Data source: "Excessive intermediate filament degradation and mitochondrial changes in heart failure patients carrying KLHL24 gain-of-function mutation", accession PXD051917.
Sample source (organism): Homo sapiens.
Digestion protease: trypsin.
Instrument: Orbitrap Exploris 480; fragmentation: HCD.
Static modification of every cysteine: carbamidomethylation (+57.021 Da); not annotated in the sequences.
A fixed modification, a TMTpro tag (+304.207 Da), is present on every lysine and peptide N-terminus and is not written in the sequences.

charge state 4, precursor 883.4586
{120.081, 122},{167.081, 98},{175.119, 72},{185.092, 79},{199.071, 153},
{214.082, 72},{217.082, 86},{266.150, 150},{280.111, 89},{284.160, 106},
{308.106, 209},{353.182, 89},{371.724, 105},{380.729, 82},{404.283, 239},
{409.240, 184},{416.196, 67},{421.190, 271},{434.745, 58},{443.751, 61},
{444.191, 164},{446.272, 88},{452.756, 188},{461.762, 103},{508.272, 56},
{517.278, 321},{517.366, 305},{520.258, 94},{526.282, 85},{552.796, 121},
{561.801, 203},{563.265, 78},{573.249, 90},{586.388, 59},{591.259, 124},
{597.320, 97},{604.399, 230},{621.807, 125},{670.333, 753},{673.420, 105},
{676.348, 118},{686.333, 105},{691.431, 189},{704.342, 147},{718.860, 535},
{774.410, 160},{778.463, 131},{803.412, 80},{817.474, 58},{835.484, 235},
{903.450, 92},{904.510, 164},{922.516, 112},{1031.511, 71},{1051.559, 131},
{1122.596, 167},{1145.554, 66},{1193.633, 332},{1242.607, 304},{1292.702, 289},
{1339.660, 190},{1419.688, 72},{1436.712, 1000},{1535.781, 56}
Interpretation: VLSSSGSEAAVPSVCFLVPPPNQEAQEAVTR
Confidence: 99%
Modified residues: only the fixed ones
Chemical formula: C147[13C]7H249N39[15N]2O51S
Theoretical neutral mass: 3529.8047 Da
Error: +0.2 ppm
Matched intensity: 78%
Bonds covered: 21 of 30
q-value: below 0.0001
Taxon: Homo sapiens
Measured neutral mass: 3529.805 Da
Marked peaks: y1 175.119 | y4 446.272 | y7 774.410 | y8 903.450 | y9 1031.511 | y10 1145.554 | y11 1242.607 | y11++ 621.807 | y12 1339.660 | y12++ 670.333 | y13 1436.712 | y13++ 718.860 | y14 1535.781 | b1 404.283 | b2 517.366 | b3 604.399 | b4 691.431 | b5 778.463 | b6 835.484 | b7 922.516 | b8 1051.559 | b9 1122.596 | b10 1193.633 | b11 1292.702 | y13-NH3 1419.688 | b3-H2O 586.388 | b4-H2O 673.420 | b6-H2O 817.474 | b7-H2O 904.510 | PS-H2O internal 167.081 | PS internal 185.092 | SE-H2O internal 199.071 | SE internal 217.082 | VPS-H2O internal 266.150 | CF-CO internal 280.111 | VPS internal 284.160 | CF internal 308.106 | CFL internal 421.190 | PSVC internal 444.191 | VCFL internal 520.258 | PSVCF internal 591.259 | PSVCFL internal 704.342 | imm(F) 120.081